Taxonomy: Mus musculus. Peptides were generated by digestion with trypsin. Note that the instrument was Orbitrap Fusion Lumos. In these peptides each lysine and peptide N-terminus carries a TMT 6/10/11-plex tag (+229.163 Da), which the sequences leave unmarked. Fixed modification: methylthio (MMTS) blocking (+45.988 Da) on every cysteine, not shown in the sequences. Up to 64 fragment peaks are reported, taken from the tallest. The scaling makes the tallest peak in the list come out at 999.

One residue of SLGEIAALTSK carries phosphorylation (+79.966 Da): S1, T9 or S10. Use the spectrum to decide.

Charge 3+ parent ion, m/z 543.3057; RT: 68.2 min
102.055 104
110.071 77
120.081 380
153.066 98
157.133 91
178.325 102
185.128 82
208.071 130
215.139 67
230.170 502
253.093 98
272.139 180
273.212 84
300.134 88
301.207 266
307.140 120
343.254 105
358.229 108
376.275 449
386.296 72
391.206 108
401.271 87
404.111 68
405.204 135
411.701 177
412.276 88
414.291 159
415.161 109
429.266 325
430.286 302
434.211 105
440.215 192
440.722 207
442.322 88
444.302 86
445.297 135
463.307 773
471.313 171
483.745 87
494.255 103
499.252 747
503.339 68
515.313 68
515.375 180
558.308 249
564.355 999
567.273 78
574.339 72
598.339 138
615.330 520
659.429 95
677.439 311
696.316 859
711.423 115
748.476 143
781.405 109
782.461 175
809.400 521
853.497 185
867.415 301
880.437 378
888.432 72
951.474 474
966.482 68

Modification site S1, peptide S[Phospho]LGEIAALTSK. Checked against y3 at 564.355, b4 at 696.316 and b5 at 809.400: S1 fits, no fit for T9. Fits S1, not S10: y2 at 463.307, y3 at 564.355 and b4 at 696.316.

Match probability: 98%
Peaks accounted for:
* 376.275 = y1
* 463.307 = y2
* 564.355 = y3
* 677.439 = y4
* 748.476 = y5
* 567.273 = b3
* 696.316 = b4
* 809.400 = b5
* 880.437 = b6
* 951.474 = b7
* 445.297 = y2-H2O
* 659.429 = y4-H2O
* 412.276 = b2-H3PO4
* 598.339 = b4-H3PO4
* 711.423 = b5-H3PO4
* 782.461 = b6-H3PO4
* 853.497 = b7-H3PO4
* 781.405 = a5
* 157.133 = internal IA-CO
* 185.128 = internal IA
* 215.139 = internal LT
* 102.055 = imm(E)
* 230.170 = whole tag